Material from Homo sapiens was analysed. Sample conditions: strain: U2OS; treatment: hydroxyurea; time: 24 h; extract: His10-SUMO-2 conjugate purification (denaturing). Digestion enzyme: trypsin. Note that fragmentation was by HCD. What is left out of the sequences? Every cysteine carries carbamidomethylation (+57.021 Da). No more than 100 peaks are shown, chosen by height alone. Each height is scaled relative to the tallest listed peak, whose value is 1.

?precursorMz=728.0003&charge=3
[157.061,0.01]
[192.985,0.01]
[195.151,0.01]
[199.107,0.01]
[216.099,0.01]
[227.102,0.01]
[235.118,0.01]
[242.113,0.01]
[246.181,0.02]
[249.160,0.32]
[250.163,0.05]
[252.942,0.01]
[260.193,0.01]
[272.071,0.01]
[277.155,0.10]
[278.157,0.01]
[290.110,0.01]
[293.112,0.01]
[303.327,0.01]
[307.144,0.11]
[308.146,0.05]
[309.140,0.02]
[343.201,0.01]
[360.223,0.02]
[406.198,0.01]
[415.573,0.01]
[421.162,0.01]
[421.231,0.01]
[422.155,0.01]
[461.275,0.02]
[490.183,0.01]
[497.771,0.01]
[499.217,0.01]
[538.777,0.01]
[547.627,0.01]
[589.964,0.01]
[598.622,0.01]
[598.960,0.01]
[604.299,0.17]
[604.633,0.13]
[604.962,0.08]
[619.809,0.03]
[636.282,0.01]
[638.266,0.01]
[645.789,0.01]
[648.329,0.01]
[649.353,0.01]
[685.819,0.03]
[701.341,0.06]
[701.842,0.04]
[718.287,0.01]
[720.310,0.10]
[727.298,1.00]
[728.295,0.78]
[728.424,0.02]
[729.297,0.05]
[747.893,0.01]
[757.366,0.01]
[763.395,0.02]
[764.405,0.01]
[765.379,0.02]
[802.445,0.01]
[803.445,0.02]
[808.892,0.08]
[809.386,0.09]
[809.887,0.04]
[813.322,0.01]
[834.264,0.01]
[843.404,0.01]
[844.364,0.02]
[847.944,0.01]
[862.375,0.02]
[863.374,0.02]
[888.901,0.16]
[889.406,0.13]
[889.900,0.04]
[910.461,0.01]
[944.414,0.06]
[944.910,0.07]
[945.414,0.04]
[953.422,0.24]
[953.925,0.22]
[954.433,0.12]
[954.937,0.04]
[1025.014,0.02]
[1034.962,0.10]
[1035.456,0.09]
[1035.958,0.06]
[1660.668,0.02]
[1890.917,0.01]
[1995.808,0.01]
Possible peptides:
1. LYECSQYGRDFNSTTNVK [99%]
PTMs: only the fixed ones
Formula: C93H140N26O33S
Theoretical neutral mass: 2180.9797 Da
Error: -0.3 ppm
Intensity explained: 41%
Protein: Zinc finger protein 623 (ZNF623, O75123)
Protein positions: 486-503
Organism: Homo sapiens
Neutral mass: 2180.979 Da
Order not fixed by the main ion series: G8-D10, S13-T14, V17-K18
Explained peaks:
mz,ion
246.181,y2
360.223,y3
461.275,y4
649.353,y6
763.395,y7
910.461,y8
619.809,y11²⁺
701.341,y12²⁺
765.379,y13²⁺
808.892,y14²⁺
888.901,y15²⁺
953.422,y16²⁺
1034.962,y17²⁺
277.155,b2
406.198,b3
343.201,y3-NH3
944.414,y16-H2O²⁺
249.160,a2
216.099,internal SQ
293.112,internal YE
250.163,a2 isotope
278.157,b2 isotope
701.842,y12²⁺ isotope
764.405,y7 isotope
889.406,y15²⁺ isotope
889.900,y15²⁺ 2nd isotope
944.910,y16-H2O²⁺ isotope
945.414,y16-H2O²⁺ 2nd isotope
953.925,y16²⁺ isotope
954.433,y16²⁺ 2nd isotope
954.937,y16²⁺ 3rd isotope
1035.456,y17²⁺ isotope
1035.958,y17²⁺ 2nd isotope